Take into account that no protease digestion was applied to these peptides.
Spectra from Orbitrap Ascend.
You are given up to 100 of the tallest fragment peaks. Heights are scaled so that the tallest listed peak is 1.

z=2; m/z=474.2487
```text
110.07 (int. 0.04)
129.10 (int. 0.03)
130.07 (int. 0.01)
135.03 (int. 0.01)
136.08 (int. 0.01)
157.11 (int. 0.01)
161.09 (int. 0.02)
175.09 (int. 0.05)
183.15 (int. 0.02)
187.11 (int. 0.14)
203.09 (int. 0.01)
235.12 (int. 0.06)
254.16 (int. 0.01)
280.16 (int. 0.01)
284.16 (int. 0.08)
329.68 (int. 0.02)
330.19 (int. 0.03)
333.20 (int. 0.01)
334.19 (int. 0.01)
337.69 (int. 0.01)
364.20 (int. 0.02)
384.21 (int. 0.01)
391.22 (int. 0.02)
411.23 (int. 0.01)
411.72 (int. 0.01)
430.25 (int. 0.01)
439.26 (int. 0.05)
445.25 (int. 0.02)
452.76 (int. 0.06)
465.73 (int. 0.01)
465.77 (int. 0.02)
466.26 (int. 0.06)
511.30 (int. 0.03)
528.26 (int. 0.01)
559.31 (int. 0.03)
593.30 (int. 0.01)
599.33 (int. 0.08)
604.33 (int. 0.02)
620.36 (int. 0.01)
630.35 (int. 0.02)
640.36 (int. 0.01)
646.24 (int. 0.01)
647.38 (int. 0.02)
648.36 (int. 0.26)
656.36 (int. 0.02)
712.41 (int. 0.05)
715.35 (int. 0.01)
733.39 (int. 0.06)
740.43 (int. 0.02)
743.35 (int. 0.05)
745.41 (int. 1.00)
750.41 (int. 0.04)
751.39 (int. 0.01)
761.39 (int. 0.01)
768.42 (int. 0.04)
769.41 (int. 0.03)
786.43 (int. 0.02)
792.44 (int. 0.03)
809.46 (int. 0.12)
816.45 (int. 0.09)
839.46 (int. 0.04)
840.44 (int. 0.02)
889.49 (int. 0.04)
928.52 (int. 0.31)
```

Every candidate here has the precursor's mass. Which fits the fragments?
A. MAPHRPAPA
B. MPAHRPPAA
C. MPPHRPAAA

The answer is A. Matched fragment ions of the b and y series: 8 for A, 5 for B and 2 for C.

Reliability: firm
Peak identities: immonium H 110.07 | a2 175.09 | y2 187.11 | b2 203.09 | internal PH 235.12 | internal RP 254.16 | internal PHR 391.22 | parent-NH3(2+) 465.73 | y5 511.30 | internal PHRPA 559.31 | b5 593.30 | y6 648.36 | internal PHRPAP 656.36 | a7 733.39 | y7 745.41 | b7 761.39 | y8 816.45